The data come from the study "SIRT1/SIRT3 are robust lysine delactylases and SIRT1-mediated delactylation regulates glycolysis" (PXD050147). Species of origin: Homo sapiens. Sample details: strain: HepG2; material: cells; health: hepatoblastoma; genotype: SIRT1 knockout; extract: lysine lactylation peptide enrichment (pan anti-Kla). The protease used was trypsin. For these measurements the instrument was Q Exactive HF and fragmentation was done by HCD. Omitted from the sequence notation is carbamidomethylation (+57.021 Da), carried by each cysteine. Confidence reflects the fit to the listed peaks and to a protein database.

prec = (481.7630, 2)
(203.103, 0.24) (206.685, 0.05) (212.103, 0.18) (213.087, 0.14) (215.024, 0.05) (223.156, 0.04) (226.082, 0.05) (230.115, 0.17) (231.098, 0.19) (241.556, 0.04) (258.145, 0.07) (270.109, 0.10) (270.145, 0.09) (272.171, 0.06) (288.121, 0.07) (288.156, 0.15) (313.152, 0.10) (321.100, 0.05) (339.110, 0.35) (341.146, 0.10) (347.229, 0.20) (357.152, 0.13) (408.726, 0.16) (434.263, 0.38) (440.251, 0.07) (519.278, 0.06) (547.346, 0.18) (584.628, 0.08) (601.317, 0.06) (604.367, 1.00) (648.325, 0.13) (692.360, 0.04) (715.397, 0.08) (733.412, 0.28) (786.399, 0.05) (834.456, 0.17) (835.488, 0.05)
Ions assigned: 604.367 [y5], 434.263 [y3], 733.412 [y6], 203.103 [internal-TE-CO], 347.229 [y2], 231.098 [internal-TE], 212.103 [b3-H2O], 547.346 [y4], 834.456 [y7], 230.115 [b3], 408.726 [y7-H2O++], 288.156 [internal-SK[Lactyl]], 213.087 [internal-TE-H2O], 270.109 [internal-TEG-H2O], 341.146 [b4-H2O], 270.145 [internal-SK[Lactyl]-H2O], 715.397 [y6-H2O], 288.121 [internal-TEG], 258.145 [internal-GLS]
Assignment: GATEGLSK[Lactyl]K (70%); alternatively GATEGLSKK[Lactyl] (20%)
Same sequence; the site is what is uncertain.
Organism: Homo sapiens